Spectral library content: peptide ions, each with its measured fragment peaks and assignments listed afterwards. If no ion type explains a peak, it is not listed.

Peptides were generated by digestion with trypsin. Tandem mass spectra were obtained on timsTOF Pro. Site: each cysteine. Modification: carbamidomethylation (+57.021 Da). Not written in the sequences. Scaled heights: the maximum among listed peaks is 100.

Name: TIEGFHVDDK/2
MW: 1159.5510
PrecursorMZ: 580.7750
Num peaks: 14
215.139 11 b(2)
262.133 8 y(2)
342.152 10 GFH internal
377.165 7 y(3)
409.190 8 y(7)(2+)
471.197 7 EGFH internal
476.231 8 y(4)
613.289 16 y(5)
760.370 9 y(6)
799.364 8 y(7)-18
817.377 35 y(7)
899.427 14 b(8)
928.401 44 y(8)-18
946.416 100 y(8)
Probability correct: 99%